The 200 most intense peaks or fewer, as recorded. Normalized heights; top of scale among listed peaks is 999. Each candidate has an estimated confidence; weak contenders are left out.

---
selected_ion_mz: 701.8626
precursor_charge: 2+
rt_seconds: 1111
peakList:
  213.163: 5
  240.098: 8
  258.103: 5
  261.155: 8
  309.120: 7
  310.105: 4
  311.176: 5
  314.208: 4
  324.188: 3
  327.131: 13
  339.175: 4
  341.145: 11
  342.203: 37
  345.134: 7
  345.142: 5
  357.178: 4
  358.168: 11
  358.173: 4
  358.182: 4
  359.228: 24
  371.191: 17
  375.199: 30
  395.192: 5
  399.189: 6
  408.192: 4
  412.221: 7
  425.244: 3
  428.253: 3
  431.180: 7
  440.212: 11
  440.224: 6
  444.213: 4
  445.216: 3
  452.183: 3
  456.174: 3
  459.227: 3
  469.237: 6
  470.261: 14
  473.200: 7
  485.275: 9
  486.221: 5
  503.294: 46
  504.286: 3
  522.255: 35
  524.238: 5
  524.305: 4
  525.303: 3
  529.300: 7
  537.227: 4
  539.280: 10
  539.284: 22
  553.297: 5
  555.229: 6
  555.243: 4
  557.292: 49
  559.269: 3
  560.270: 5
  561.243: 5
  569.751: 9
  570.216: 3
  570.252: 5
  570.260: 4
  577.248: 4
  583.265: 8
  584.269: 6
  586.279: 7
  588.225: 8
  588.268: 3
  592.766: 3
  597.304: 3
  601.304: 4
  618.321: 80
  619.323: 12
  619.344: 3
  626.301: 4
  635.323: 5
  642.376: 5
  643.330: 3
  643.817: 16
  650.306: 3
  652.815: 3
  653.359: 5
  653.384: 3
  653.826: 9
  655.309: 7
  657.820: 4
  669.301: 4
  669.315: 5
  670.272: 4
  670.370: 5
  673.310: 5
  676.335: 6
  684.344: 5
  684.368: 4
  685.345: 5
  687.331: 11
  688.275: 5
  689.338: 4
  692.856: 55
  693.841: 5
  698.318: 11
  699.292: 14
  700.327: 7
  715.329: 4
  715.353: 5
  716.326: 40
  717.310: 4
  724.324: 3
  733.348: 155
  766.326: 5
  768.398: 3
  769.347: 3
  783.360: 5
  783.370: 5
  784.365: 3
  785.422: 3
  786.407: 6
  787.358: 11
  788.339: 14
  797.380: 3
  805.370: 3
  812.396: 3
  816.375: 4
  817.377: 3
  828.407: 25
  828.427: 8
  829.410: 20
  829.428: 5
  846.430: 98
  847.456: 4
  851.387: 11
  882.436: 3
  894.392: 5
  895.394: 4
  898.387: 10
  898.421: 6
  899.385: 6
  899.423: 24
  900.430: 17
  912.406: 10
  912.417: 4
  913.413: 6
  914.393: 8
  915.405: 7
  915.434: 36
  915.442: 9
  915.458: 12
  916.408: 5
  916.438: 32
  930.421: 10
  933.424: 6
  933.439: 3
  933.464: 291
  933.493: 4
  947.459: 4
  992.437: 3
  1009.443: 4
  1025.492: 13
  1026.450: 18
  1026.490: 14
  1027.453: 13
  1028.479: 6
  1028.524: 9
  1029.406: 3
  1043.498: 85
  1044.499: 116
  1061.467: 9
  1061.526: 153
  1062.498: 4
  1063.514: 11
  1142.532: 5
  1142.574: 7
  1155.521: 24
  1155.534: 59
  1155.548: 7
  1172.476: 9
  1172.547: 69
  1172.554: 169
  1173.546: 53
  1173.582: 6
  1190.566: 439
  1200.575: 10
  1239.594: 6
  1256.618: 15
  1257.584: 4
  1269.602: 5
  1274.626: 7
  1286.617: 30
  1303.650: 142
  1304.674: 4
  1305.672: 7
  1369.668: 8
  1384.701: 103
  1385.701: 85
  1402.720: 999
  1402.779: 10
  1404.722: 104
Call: VIEQSIDDKNNK
Probability correct: 0.99
Mods: none
Mass error: +0.5 ppm
Share of listed intensity explained: 67%
Bonds covered: 11 of 11
Precursor neutral mass: 1401.711 Da
Explained peaks: y2 261.155 | y3 375.199 | y4 503.294 | y5 618.321 | y6 733.348 | y7 846.430 | y8 933.464 | y9 1061.526 | y10 1190.566 | y11 1303.650 | b3 342.203 | b4 470.261 | b5 557.292 | b9 1028.524 | b10 1142.574 | b11 1256.618 | y3-NH3 358.173 | y6-NH3 716.326 | y7-H2O 828.427 | y8-H2O 915.458 | y9-NH3 1044.499 | y9-H2O++ 522.255 | y10-H2O 1172.554 | y11-NH3 1286.617 | y11-NH3++ 643.817 | b3-H2O 324.188 | b5-H2O 539.284 | b11-NH3 1239.594 | a3 314.208 | a5 529.300 | precursor-H2O++ 692.856 | precursor 1402.720 | int. EQS-H2O 327.131 | int. EQS 345.142 | int. IEQ 371.191 | int. SIDD 431.180 | int. DDKN 473.200 | y5 13C 619.323 | y7-H2O 13C 829.428

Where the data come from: Origin (species): Chryseobacterium nematophagum. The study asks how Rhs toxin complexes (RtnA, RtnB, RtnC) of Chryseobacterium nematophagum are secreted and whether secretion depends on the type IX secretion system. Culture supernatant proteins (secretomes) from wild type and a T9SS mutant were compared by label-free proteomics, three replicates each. Recorded for this sample: material: culture supernatant (secreted proteins); genotype: wild type; time: overnight culture; extract: TCA precipitation. The digestion used trypsin. Measured on timsTOF HT.